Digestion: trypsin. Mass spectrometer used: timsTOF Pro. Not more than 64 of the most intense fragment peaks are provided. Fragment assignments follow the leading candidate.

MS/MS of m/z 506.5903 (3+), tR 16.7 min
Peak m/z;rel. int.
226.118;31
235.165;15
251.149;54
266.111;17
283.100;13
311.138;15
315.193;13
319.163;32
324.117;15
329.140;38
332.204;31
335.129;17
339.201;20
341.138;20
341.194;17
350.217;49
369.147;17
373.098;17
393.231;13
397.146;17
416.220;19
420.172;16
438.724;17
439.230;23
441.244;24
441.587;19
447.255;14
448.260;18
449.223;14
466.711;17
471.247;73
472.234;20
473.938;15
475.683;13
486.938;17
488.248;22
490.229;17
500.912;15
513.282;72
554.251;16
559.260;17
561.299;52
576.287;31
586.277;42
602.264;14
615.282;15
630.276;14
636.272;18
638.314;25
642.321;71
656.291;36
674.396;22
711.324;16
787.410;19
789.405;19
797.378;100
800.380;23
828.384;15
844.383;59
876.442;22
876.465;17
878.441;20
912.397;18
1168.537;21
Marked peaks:
319.16 → y3
447.26 → y4
561.30 → y5
789.41 → y7
876.44 → y8
438.72 → y8 2+
1168.54 → y10
251.15 → b2
350.22 → b3
513.28 → b4
642.32 → b5
844.38 → b7
332.20 → b3-H2O
500.91 → p-NH3 3+
Likeliest peptide: HLVYESDLNKDGK
Reliability: confident
Runners-up: nothing close
Modified residues: none
Chemical formula: C66H104N18O23
Stretches of unproven order: H1-L2, D11-K13